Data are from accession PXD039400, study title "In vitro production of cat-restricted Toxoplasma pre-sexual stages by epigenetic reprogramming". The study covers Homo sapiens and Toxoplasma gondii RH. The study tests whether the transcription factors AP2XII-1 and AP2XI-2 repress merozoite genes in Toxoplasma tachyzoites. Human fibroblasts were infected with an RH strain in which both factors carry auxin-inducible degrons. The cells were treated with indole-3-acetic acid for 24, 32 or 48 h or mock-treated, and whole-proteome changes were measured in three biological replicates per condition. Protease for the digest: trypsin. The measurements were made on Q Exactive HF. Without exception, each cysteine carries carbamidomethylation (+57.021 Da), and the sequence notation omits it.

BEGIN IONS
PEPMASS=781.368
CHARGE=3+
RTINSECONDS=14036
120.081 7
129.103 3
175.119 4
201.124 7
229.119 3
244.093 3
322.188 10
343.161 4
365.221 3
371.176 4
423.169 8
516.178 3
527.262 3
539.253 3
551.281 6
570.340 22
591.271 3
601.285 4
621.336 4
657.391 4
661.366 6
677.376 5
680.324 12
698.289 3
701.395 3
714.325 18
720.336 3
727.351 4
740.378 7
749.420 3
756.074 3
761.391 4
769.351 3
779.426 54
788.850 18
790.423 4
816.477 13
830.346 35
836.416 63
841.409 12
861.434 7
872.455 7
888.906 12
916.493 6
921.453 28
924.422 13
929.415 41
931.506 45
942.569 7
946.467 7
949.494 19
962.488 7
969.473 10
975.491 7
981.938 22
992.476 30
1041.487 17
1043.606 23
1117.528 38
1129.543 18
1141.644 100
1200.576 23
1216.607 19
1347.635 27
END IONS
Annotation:
  365.221 y3
  551.281 y5
  680.324 y6
  836.416 y8
  949.494 y9
  129.103 y1-H2O
  761.391 y7-H2O
  120.081 immonium F
Interpretation: AAMLEGEDDVTNFIGVEGEAFK
Probability correct: 60%
Competing matches: none found
Neutral mass: 2341.082 Da